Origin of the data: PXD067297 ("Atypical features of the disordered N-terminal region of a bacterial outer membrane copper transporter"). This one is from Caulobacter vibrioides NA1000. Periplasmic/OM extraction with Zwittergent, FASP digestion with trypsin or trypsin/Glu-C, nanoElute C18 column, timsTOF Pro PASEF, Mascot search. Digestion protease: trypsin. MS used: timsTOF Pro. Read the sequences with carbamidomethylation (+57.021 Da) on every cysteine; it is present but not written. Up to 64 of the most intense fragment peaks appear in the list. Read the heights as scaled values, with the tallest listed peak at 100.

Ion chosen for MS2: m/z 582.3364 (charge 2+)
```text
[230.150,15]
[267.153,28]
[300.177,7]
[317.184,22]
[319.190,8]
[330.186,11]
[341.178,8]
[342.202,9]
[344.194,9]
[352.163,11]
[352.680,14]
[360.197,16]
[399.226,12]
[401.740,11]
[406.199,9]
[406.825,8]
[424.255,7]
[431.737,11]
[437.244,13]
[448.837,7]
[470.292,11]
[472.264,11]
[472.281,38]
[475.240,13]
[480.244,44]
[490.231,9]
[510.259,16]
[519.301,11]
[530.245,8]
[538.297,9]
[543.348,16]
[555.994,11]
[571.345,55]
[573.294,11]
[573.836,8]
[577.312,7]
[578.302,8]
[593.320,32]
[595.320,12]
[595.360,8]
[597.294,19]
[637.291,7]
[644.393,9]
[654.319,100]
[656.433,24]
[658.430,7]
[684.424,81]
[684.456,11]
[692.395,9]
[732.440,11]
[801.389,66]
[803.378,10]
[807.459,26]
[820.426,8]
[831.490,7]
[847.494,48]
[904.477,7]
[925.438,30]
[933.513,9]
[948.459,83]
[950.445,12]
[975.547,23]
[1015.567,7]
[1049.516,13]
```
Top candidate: TKELVIYQGL
Probability correct: 0.99
PTMs: none | Chemical formula: C54H90N12O16 | Theoretical neutral mass: 1162.6598 Da | Precursor mass error: -1.3 ppm | Intensity explained: 36% | Bonds covered: 6 of 9 | Neutral mass: 1162.658 Da | Order taken from the database: T1-K2, E3-L4, G9-L10
Ion assignments:
```text
[230.150,15] b2
[267.153,28] ?
[300.177,7] ?
[317.184,22] y3
[319.190,8] ?
[330.186,11] ?
[341.178,8] b3-H2O
[342.202,9] int. ELV
[344.194,9] ?
[352.163,11] ?
[352.680,14] ?
[360.197,16] ?
[399.226,12] ?
[401.740,11] ?
[406.199,9] ?
[406.825,8] ?
[424.255,7] b7²⁺
[431.737,11] ?
[437.244,13] ?
[448.837,7] ?
[470.292,11] ?
[472.264,11] ?
[472.281,38] b4
[475.240,13] ?
[480.244,44] y4
[490.231,9] ?
[510.259,16] ?
[519.301,11] ?
[530.245,8] ?
[538.297,9] ?
[543.348,16] a5
[555.994,11] ?
[571.345,55] b5
[573.294,11] ?
[573.836,8] ?
[577.312,7] ?
[578.302,8] ?
[593.320,32] y5
[595.320,12] ?
[595.360,8] ?
[597.294,19] ?
[637.291,7] ?
[644.393,9] ?
[654.319,100] ?
[656.433,24] a6
[658.430,7] ?
[684.424,81] b6
[684.456,11] ?
[692.395,9] y6
[732.440,11] ?
[801.389,66] ?
[803.378,10] ?
[807.459,26] ?
[820.426,8] ?
[831.490,7] ?
[847.494,48] b7
[904.477,7] ?
[925.438,30] ?
[933.513,9] ?
[948.459,83] ?
[950.445,12] ?
[975.547,23] b8
[1015.567,7] ?
[1049.516,13] ?
```